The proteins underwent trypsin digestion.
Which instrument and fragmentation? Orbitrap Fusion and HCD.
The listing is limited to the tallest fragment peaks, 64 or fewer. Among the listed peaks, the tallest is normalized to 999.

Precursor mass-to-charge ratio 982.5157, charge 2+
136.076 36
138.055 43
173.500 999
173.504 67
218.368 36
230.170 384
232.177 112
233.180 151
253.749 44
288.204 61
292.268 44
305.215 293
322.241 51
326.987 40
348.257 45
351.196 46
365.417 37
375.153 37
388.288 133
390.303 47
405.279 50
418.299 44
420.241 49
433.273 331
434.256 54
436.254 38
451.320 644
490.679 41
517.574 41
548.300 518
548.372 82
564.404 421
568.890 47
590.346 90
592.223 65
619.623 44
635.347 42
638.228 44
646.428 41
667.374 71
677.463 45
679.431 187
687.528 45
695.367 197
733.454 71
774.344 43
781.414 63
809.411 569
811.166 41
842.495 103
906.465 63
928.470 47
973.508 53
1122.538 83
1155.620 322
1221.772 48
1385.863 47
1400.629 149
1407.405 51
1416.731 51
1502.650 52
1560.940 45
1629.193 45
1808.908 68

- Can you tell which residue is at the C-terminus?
  The residue is lysine (K).

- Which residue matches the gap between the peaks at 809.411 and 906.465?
  The gap amounts to 97.054; the matching residue is proline (P) at residue mass 97.053.

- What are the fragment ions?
  y1 451.320, b4 809.411, b2 548.300, y2 564.404, b1 433.273, y7 1155.620, whole tag 305.215, b3 695.367, y3 679.431, b9 1400.629, y4 842.495, b7 1122.538, a3 667.374, internal PSEYD 592.223, a4 781.414, b5 906.465, precursor-H2O++ 973.508, y9 1416.731, a1 405.279, Imm-Y 136.076

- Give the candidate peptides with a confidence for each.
  [TMTpro]-QDFNPSEYDLK[TMTpro]
Posterior probability: 0.99

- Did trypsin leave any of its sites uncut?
  No missed sites.

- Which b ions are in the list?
  b1, b2, b3, b4, b5, b7 and b9.

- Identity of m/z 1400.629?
  Ion b9 is the peak at m/z 1400.629: the first 9 residues (QDFNPSEYD), charge 1+.